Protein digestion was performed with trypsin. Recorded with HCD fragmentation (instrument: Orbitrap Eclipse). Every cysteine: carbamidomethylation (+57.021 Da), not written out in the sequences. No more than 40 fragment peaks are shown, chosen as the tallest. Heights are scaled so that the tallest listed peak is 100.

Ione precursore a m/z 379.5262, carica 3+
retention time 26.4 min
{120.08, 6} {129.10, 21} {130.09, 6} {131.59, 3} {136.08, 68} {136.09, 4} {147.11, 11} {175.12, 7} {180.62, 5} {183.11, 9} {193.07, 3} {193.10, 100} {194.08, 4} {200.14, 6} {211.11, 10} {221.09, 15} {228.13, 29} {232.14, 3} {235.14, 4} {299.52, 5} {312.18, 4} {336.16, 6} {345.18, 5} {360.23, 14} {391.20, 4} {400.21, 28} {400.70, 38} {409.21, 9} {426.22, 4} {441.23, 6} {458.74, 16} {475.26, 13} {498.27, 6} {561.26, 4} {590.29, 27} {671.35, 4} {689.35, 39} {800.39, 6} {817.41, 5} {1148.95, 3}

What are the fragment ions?
147.11: y1, 360.23: y3, 180.62: y3++, 475.26: y4, 590.29: y5, 689.35: y6, 345.18: y6++, 817.41: y7, 409.21: y7++, 458.74: y8++, 221.09: b2, 129.10: y1-H2O, 130.09: y1-NH3, 671.35: y6-H2O, 800.39: y7-NH3, 400.21: y7-H2O++, 400.70: y7-NH3++, 193.10: a2, 200.14: int VQ-CO, 228.13: int VQ, 391.20: int YVQ, 136.08: imm(Y)

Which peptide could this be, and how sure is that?
GYVQVDDGRK
Confidence: near certain

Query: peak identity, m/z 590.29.
At m/z 590.29 the ion is y5, which denotes the last 5 residues (DDGRK), charge 1+.

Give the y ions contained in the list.
y1, y3, y4, y5, y6, y7 and y8.

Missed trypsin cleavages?
1, located after R9.